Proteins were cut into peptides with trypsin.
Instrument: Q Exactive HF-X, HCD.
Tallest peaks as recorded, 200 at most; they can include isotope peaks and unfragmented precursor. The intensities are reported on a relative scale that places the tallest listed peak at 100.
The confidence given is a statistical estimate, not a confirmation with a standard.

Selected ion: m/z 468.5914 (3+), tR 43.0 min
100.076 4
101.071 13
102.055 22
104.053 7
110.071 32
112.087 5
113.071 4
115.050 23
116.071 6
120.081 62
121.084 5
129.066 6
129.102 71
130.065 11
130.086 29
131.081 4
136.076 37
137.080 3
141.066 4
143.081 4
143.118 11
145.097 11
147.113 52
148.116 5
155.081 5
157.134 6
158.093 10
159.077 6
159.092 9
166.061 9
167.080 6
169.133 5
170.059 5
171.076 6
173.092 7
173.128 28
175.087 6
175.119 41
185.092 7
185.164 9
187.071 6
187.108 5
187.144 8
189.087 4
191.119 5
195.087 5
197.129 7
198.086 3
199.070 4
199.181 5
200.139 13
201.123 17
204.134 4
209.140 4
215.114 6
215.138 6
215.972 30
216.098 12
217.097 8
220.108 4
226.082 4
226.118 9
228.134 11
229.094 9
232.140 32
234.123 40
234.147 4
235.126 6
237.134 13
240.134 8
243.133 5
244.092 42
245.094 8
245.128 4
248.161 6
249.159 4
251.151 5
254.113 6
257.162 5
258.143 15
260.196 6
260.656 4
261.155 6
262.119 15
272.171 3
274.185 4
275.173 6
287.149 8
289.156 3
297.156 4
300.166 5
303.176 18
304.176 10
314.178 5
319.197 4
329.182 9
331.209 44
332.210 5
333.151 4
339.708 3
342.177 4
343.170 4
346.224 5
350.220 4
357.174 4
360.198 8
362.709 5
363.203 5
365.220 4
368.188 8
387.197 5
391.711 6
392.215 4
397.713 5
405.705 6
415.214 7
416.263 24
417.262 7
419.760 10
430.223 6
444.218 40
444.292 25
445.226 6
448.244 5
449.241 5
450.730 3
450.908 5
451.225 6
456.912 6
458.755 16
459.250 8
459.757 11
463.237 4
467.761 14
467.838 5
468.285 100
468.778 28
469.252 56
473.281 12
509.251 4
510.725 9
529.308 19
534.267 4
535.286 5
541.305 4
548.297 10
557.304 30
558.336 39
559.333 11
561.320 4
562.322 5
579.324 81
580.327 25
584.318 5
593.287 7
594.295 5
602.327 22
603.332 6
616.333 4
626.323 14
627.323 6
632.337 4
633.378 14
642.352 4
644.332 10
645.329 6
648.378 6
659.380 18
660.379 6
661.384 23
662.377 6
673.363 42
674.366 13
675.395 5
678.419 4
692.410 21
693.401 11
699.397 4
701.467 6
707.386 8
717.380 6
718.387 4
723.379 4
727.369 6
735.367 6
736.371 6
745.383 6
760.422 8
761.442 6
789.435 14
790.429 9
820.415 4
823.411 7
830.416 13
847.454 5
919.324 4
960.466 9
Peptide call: RTEGISTTNLVGR
Conf.: high
Modified residues: none | Precursor error: -0.3 ppm | Share of listed intensity explained: 20% | Backbone bonds with an ion: 10 of 12 | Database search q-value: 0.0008 | Measured neutral mass: 1402.752 Da | Residues whose order the peaks leave open: R1-E3
Peaks accounted for: 102.055 [Imm-E] | 112.087 [Imm-R-NH3] | 158.093 [y1-NH3] | 175.119 [y1] | 215.114 [y2-NH3] | 232.140 [y2] | 240.134 [internal GIS-H2O] | 258.143 [internal GIS] | 314.178 [y3-NH3] | 329.182 [internal TNL] | 331.209 [y3] | 332.210 [y3 isotope] | 387.197 [b3] | 444.218 [b4] | 444.292 [y4] | 445.226 [b4 isotope] | 529.308 [a5] | 541.305 [y5-NH3] | 557.304 [b5] | 558.336 [y5] | 626.323 [b6-H2O] | 627.323 [b6-H2O isotope] | 642.352 [y6-NH3] | 644.332 [b6] | 659.380 [y6] | 660.379 [y6 isotope] | 727.369 [b7-H2O] | 745.383 [b7] | 760.422 [y7] | 847.454 [y8] | 960.466 [b9]